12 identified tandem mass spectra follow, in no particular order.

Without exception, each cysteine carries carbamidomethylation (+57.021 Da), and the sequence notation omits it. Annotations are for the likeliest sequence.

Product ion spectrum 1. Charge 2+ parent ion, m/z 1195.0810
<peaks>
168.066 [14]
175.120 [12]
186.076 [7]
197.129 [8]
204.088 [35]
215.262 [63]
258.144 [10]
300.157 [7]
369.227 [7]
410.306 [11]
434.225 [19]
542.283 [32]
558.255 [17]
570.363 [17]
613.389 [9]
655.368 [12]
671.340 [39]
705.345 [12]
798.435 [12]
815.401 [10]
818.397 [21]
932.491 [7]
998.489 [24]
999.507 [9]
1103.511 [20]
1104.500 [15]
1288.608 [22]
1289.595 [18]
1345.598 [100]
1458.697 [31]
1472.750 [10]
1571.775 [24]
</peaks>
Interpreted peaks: 434.23 [y4], 815.40 [y7], 1103.51 [y11], 1288.61 [y13], 1345.60 [y14], 1458.70 [y15], 1571.78 [y16], 818.40 [b7], 258.14 [y2-H2O], 999.51 [y20-H2O++], 558.26 [b5-H2O], 671.34 [b6-H2O], 300.16 [internal PTT], 542.28 [internal PTTLE], 655.37 [internal PTTLEL]
Peptide matches:
1. [+42.0106]-AYPTTLELIGGQGGSSFSFTGEK, 90%
PTMs: acetylation on the N-terminus | Monoisotopic mass: 2388.1485 Da | Matched intensity: 57% | From protein: Jacalin 4 (jac4, E9QIV8) | Species: Danio rerio | Precursor neutral mass: 2388.147 Da | Residues the ladder does not order: A1-E7, G11-Q12, G13-S16, F17-F19, T20-K23

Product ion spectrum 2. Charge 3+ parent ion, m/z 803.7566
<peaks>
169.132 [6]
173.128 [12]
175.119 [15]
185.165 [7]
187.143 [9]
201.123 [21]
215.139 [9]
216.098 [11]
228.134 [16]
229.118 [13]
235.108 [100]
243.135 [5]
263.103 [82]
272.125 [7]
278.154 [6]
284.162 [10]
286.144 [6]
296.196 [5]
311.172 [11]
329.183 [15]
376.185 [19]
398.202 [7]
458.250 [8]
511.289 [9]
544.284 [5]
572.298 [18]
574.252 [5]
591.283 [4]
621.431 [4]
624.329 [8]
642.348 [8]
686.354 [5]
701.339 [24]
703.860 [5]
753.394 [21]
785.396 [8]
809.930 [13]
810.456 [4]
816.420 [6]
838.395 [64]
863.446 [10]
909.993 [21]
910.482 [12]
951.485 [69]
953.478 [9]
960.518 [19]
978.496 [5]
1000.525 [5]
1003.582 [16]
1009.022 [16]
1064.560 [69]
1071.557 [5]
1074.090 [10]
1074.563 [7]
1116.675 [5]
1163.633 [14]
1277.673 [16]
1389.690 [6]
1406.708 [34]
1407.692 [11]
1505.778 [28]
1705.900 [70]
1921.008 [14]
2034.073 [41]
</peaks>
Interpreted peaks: 175.12 [y1], 458.25 [y3], 572.30 [y4], 701.34 [y5], 838.40 [y6], 951.49 [y7], 1064.56 [y8], 1163.63 [y9], 1277.67 [y10], 1406.71 [y11], 703.86 [y11++], 1505.78 [y12], 753.39 [y12++], 809.93 [y13++], 1705.90 [y14], 909.99 [y15++], 960.52 [y16++], 2034.07 [y17], 1074.09 [y18++], 263.10 [b2], 376.19 [b3], 591.28 [b5], 1389.69 [y11-NH3], 1009.02 [y17-NH3++], 574.25 [b5-NH3], 686.35 [b6-H2O], 910.48 [b16-H2O++], 235.11 [a2], 173.13 [internal LS-CO], 187.14 [internal TL-CO], 201.12 [internal LS], 215.14 [internal TL], 216.10 [internal NT], 228.13 [internal LN], 229.12 [internal VE], 311.17 [internal LNT-H2O], 329.18 [internal LNT]
Peptide matches:
1. DFLNTLSIVENVILHENPWR, 99%
PTMs: none | Monoisotopic mass: 2408.2488 Da | Matched intensity: 82% | From protein: Leucine-rich repeat-containing protein 15 isoform X1 (lrrc15, A0AC58JSK9) | Species: Danio rerio | Precursor neutral mass: 2408.248 Da | Residues the ladder does not order: D1-F2, P18-W19

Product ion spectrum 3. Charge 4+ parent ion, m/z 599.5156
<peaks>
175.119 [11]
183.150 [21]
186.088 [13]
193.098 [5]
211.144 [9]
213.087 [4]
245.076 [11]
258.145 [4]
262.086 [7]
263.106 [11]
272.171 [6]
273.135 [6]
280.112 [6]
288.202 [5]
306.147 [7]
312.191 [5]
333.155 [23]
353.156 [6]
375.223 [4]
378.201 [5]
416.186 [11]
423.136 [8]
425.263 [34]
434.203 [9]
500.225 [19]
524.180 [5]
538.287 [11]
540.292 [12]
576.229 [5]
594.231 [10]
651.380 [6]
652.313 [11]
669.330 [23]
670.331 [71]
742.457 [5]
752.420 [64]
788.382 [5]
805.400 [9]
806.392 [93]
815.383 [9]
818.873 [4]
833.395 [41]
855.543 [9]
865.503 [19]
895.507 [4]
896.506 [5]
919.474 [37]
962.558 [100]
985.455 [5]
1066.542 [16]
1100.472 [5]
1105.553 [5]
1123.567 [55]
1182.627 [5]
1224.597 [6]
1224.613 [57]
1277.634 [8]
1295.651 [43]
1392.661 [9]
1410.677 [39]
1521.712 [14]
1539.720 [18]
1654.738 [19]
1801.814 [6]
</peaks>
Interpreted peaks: 175.12 [y1], 288.20 [y2], 425.26 [y3], 540.29 [y4], 669.33 [y5], 806.39 [y6], 919.47 [y7], 1066.54 [y8], 1123.57 [y9], 1224.61 [y10], 1295.65 [y11], 1410.68 [y12], 1539.72 [y13], 1654.74 [y14], 1801.81 [y15], 186.09 [b2], 333.16 [b3], 434.20 [b4], 594.23 [b5], 652.31 [y5-NH3], 788.38 [y6-H2O], 1105.55 [y9-H2O], 1277.63 [y11-H2O], 1392.66 [y12-H2O], 1521.71 [y13-H2O], 818.87 [y14-H2O++], 576.23 [b5-H2O], 245.08 [internal DE], 262.09 [internal TC], 306.15 [internal TGF], 423.14 [internal CFD], 524.18 [internal TCFD]
Peptide matches:
1. NAFTCFDEDATGFIHEDHLR, 99%
PTMs: only the fixed ones | Monoisotopic mass: 2394.0335 Da | Matched intensity: 56% | From protein: Uncharacterized protein isoform X1 (myl9a, A0AC58IJP4) | Species: Danio rerio | Precursor neutral mass: 2394.033 Da | Residues the ladder does not order: N1-A2

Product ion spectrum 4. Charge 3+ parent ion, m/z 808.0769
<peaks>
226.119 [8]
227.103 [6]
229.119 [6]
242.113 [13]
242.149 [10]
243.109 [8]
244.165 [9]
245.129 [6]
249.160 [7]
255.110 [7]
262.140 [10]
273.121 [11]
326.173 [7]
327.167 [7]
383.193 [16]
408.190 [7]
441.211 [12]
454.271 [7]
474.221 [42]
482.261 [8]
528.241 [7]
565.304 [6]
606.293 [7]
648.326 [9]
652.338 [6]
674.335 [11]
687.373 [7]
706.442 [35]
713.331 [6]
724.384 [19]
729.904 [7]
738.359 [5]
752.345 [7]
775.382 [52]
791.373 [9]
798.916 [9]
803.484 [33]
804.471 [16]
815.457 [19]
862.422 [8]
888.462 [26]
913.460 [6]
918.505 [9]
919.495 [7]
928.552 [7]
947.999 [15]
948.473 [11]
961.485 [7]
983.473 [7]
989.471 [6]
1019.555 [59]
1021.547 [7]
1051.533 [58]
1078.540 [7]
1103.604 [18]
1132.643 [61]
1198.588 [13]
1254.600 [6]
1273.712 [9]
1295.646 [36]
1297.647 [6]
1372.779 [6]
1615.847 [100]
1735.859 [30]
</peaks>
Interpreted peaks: 262.14 [y2], 474.22 [y4], 674.34 [y6], 775.38 [y7], 888.46 [y8], 1051.53 [y9], 1198.59 [y10], 1295.65 [y11], 648.33 [y11++], 1735.86 [y16], 273.12 [b3], 687.37 [b7], 255.11 [b3-H2O], 245.13 [a3], 226.12 [internal PGA], 242.11 [internal SPG], 326.17 [internal LPD], 408.19 [internal PFY], 441.21 [internal PGASQ]
Peptide matches:
1. ANSITLSPGASQPFYITSLPDDK, 90%
PTMs: none | Monoisotopic mass: 2421.2064 Da | Matched intensity: 36% | From protein: Tripeptidyl-peptidase 2 (tpp2, R4GDQ0) | Species: Danio rerio | Precursor neutral mass: 2421.209 Da | Residues the ladder does not order: A1-S3, I4-S7, P8-Q12, S18-L19, P20-D21, D22-K23

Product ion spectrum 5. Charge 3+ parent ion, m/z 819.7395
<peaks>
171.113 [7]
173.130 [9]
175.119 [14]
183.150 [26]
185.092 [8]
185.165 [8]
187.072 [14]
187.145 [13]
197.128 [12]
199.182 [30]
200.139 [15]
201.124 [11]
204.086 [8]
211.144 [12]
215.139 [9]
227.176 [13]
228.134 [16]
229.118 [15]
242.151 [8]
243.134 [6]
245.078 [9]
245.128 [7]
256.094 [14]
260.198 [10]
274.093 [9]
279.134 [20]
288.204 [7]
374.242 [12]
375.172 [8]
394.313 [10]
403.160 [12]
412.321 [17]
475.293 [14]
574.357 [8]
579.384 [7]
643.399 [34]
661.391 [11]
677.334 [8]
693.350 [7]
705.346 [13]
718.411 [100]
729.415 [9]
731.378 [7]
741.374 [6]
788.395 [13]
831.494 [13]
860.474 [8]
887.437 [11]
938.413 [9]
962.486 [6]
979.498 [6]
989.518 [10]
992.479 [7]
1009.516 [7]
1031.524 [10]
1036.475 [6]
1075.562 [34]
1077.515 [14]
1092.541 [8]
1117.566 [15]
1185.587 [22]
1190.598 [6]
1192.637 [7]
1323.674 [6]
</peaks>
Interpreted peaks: 260.20 [y2], 374.24 [y3], 475.29 [y4], 574.36 [y5], 661.39 [y6], 718.41 [y7], 831.49 [y8], 1075.56 [y10], 187.07 [b2], 256.09 [b3-H2O], 403.16 [b4-H2O]
Peptide matches:
1. GESFPLSGYETTLDELGSVTNLK, 99%
PTMs: none | Monoisotopic mass: 2456.1959 Da | Matched intensity: 29% | From protein: Collagen alpha-1(XII) chain (col12a1b, A0A8M6YUY1) | Species: Danio rerio | Precursor neutral mass: 2456.197 Da | Residues the ladder does not order: G1-E2, S3-L13, D14-E15, L22-K23

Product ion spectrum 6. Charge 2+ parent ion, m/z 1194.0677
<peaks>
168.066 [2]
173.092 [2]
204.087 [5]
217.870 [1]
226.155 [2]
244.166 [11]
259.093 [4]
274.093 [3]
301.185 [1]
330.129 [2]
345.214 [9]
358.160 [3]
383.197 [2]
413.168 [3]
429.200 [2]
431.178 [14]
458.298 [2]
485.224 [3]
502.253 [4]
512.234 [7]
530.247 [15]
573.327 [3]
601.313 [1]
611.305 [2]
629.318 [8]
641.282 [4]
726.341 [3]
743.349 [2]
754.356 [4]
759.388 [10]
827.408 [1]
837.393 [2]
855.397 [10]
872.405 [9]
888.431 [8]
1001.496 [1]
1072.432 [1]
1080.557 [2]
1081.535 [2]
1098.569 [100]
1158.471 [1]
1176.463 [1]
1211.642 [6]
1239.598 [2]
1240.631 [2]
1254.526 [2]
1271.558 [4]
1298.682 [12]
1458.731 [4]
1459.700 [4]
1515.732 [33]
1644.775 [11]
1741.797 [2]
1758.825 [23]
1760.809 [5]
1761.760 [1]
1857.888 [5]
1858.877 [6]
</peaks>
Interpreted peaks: 244.17 [y2], 345.21 [y3], 458.30 [y4], 573.33 [y5], 759.39 [y7], 888.43 [y8], 1098.57 [y10], 1211.64 [y11], 1298.68 [y12], 1458.73 [y13], 1515.73 [y14], 1644.78 [y15], 1758.83 [y16], 1857.89 [y17], 173.09 [b2], 431.18 [b4], 530.25 [b5], 629.32 [b6], 743.35 [b7], 872.41 [b8], 226.16 [y2-H2O], 1080.56 [y10-H2O], 1081.54 [y10-NH3], 1741.80 [y16-NH3], 413.17 [b4-H2O], 512.23 [b5-H2O], 611.31 [b6-H2O], 726.34 [b7-NH3], 1072.43 [b10-NH3], 1158.47 [b11-H2O], 1271.56 [b12-H2O], 502.25 [a5], 259.09 [internal EE], 330.13 [internal AEE], 358.16 [internal EEV], 429.20 [internal AEEV], 641.28 [internal PIEGED], 1858.88 [y17 iso1]
Peptide matches:
1. TAEEVVNEGCSIPIEGEDITPK, 99%
PTMs: only the fixed ones | Monoisotopic mass: 2386.1210 Da | Matched intensity: 86% | From protein: peptidylprolyl isomerase (fkbp4, Q7ZVW2) | Species: Danio rerio | Precursor neutral mass: 2386.121 Da | Residues the ladder does not order: T1-A2, P13-I14, G16-E17, P21-K22

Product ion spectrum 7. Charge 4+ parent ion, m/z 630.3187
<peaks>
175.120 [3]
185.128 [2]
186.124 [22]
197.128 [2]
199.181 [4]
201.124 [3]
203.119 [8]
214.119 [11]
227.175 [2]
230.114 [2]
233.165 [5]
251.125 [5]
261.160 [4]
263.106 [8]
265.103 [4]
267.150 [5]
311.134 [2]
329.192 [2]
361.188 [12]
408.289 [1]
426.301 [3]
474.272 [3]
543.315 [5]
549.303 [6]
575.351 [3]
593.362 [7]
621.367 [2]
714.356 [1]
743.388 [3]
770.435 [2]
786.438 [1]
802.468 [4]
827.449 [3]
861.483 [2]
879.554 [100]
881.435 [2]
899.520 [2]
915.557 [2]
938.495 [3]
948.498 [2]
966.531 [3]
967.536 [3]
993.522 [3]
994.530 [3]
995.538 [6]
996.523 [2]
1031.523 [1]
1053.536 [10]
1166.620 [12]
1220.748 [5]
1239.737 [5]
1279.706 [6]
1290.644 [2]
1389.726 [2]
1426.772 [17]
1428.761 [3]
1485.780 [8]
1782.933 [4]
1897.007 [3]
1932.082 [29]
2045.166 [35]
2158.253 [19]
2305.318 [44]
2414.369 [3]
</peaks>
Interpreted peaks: 543.32 [y5], 786.44 [y7], 899.52 [y8], 827.45 [y14++], 1782.93 [y15], 251.13 [a2]
Peptide matches:
1. FMDTQIEFHELDLLDKPGLEK, 90%
PTMs: none | Monoisotopic mass: 2517.2461 Da | Matched intensity: 4% | From protein: UDP-glucose 4-epimerase (gale, F1Q5H4) | Species: Danio rerio | Precursor neutral mass: 2517.246 Da | Residues the ladder does not order: F1-I6, F8-L13, D15-K16, P17-K21

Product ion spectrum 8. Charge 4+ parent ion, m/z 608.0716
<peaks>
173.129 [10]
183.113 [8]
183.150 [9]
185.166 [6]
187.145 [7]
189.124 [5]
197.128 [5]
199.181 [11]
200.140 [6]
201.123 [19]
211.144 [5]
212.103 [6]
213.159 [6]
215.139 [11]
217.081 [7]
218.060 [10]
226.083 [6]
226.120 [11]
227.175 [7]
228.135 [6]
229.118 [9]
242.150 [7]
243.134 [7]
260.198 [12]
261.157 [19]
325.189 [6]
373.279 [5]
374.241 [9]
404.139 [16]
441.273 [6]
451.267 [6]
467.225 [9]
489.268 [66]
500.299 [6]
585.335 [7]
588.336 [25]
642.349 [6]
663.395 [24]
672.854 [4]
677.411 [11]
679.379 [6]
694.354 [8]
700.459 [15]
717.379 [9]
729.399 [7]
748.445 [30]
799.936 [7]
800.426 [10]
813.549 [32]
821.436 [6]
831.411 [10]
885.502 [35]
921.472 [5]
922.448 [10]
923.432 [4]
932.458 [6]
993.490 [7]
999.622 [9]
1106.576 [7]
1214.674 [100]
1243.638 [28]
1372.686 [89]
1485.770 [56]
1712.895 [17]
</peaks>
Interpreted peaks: 261.16 [y2], 374.24 [y3], 489.27 [y4], 588.34 [y5], 717.38 [y6], 831.41 [y7], 201.12 [b2], 451.27 [b4], 679.38 [b6], 993.49 [b9], 1106.58 [b10], 1243.64 [b11], 1372.69 [b12], 1485.77 [b13], 799.94 [b14++], 1712.90 [b15], 921.47 [b16++], 183.11 [b2-H2O], 173.13 [a2], 199.18 [internal IL-CO], 200.14 [internal LN-CO], 215.14 [internal EI-CO], 227.18 [internal IL], 228.14 [internal LN], 229.12 [internal ID], 243.13 [internal EI]
Peptide matches:
1. LSIHIDENALHEILNEVDLNK, 99%
PTMs: none | Monoisotopic mass: 2428.2598 Da | Matched intensity: 49% | From protein: Glycerol-3-phosphate dehydrogenase, mitochondrial (gpd2, F1Q555) | Species: Danio rerio | Precursor neutral mass: 2428.257 Da | Residues the ladder does not order: L1-S2, I3-H4, I5-D6, E7-A9, N20-K21

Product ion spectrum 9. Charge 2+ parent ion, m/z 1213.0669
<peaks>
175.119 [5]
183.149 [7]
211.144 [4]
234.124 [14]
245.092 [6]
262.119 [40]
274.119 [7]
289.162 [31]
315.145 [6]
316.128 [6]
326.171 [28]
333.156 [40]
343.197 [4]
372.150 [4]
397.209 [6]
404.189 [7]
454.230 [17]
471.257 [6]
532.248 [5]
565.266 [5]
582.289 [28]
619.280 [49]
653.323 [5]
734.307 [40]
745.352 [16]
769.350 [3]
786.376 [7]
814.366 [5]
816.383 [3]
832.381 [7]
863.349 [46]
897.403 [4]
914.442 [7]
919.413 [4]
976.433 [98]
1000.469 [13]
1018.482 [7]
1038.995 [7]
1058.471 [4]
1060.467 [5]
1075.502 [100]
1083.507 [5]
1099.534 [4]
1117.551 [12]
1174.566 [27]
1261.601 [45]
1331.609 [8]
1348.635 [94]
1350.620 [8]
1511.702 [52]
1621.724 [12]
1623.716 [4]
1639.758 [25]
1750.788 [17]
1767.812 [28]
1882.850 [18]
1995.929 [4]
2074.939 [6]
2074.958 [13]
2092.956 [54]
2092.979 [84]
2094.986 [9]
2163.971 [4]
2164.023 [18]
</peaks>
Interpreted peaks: 175.12 [y1], 289.16 [y2], 404.19 [y3], 532.25 [y4], 619.28 [y5], 734.31 [y6], 863.35 [y7], 976.43 [y8], 1075.50 [y9], 1174.57 [y10], 1261.60 [y11], 1348.64 [y12], 1511.70 [y13], 1639.76 [y14], 1767.81 [y15], 1882.85 [y16], 1995.93 [y17], 2092.98 [y18], 2164.02 [y19], 262.12 [b2], 333.16 [b3], 786.38 [b7], 914.44 [b8], 1058.47 [y9-NH3], 1331.61 [y12-NH3], 1750.79 [y15-NH3], 2074.96 [y18-H2O], 245.09 [b2-NH3], 315.15 [b3-H2O], 316.13 [b3-NH3], 769.35 [b7-NH3], 897.40 [b8-NH3], 1060.47 [b9-NH3], 234.12 [a2], 183.15 [internal PL-CO], 211.14 [internal PL], 326.17 [internal PLD], 372.15 [internal DQQ], 397.21 [internal APLD], 454.23 [internal PLDQ], 582.29 [internal PLDQQ], 745.35 [internal PLDQQY]
Peptide matches:
1. NFAPLDQQYSSVVLEDSQDNR, 99%
PTMs: none | Monoisotopic mass: 2424.1193 Da | Matched intensity: 85% | Precursor neutral mass: 2424.119 Da | Residues the ladder does not order: N1-F2

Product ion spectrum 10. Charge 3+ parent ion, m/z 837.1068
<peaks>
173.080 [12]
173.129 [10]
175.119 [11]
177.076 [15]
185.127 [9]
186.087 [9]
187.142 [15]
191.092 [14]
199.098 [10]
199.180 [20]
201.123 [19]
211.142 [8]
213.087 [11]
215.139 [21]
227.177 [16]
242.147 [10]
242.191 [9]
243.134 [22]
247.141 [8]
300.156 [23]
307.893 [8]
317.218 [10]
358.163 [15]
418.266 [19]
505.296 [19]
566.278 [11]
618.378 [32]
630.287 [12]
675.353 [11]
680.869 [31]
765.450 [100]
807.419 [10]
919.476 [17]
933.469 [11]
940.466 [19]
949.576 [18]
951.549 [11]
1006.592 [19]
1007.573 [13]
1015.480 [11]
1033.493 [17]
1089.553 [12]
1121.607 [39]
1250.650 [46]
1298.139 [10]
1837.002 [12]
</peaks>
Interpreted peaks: 317.22 [y3], 418.27 [y4], 505.30 [y5], 618.38 [y6], 765.45 [y7], 949.58 [y9], 1006.59 [y10], 1121.61 [y11], 1250.65 [y12], 300.16 [b3], 1033.49 [b10], 201.12 [y4-NH3++], 1015.48 [b10-H2O], 185.13 [internal LA], 187.14 [internal IT-CO], 199.18 [internal IL-CO], 215.14 [internal IT], 227.18 [internal IL], 243.13 [internal IE], 358.16 [internal EDI]
Peptide matches:
1. GIEFGAEDITILEDGLAFLSTGLK, 90%
PTMs: none | Monoisotopic mass: 2508.2999 Da | Matched intensity: 61% | From protein: Paraoxonase (pon3.1, E7FFZ8) | Species: Danio rerio | Precursor neutral mass: 2508.299 Da | Residues the ladder does not order: G1-E3, F4-T10, L16-A17, G22-K24

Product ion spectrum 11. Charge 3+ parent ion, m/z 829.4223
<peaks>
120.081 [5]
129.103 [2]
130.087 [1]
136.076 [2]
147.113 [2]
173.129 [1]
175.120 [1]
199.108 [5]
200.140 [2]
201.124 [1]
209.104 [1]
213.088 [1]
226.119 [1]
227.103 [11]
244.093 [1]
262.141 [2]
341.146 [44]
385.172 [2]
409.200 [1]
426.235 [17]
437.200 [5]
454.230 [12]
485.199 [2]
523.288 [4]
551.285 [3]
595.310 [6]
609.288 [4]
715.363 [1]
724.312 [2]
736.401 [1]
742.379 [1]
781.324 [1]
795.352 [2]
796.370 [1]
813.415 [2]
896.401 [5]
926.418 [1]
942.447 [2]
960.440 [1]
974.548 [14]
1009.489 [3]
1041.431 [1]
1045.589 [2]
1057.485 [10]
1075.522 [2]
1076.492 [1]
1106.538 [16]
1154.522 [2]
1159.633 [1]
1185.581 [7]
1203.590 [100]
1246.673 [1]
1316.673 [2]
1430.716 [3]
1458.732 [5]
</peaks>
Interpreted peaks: 175.12 [y1], 926.42 [y7], 1041.43 [y8], 1154.52 [y9], 209.10 [b2], 736.40 [b7], 409.20 [y3-NH3], 136.08 [immonium Y]
Peptide matches:
1. AHLLSDVIQNLQLDSSYYHNR, 90%
PTMs: none | Monoisotopic mass: 2485.2350 Da | Matched intensity: 3% | From protein: m7GpppX diphosphatase (dcps, A0A8M1PGD6) | Species: Danio rerio | Precursor neutral mass: 2485.245 Da | Residues the ladder does not order: A1-H2, L3-V7, I8-Q12, S15-N20

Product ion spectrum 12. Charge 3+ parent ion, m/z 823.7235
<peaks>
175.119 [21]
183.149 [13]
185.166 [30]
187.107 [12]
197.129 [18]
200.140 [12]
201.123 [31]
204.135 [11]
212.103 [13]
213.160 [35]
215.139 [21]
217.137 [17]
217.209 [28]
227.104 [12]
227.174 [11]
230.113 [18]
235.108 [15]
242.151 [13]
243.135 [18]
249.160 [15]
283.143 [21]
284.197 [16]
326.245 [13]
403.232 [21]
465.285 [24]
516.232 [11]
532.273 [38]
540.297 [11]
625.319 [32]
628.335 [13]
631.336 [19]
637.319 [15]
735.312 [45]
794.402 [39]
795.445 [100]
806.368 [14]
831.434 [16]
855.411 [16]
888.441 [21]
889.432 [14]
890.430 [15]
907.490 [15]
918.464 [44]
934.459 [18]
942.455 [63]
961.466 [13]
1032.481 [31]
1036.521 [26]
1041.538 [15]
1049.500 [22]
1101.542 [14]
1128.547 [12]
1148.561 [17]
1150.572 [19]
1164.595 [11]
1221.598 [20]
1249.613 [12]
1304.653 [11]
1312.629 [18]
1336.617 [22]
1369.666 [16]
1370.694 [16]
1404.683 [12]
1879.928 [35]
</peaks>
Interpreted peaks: 204.14 [y2], 403.23 [y4], 532.27 [y5], 631.34 [y6], 794.40 [y7], 907.49 [y8], 1036.52 [y9], 1164.60 [y10], 735.31 [b6], 187.11 [y2-NH3], 1404.68 [y13-NH3], 1032.48 [y19-NH3++]
Peptide matches:
1. CLDFQAPESASVQEIYVEAQGK, 90%
PTMs: only the fixed ones | Monoisotopic mass: 2468.1530 Da | Matched intensity: 21% | From protein: Alpha-2-macroglobulin-like protein 1 isoform X1 (a2m2b, A0A8N7T6S1) | Species: Danio rerio | Precursor neutral mass: 2468.149 Da | Residues the ladder does not order: C1-A6, P7-V12, A19-Q20, G21-K22

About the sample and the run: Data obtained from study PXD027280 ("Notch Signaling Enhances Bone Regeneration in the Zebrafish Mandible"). Sample origin: Danio rerio. The study asks how Notch signaling affects bone regeneration after mandibular injury in zebrafish, using pharmacological Notch inhibition and conditional transgenic Notch stimulation. Proteomics of the regenerating mandible tissue was used to examine how Notch shapes the metabolic landscape of the callus. Protease: trypsin. Run on Q Exactive HF. Multiply charged fragments may be listed at their singly charged m/z, since the data were charge-deconvoluted.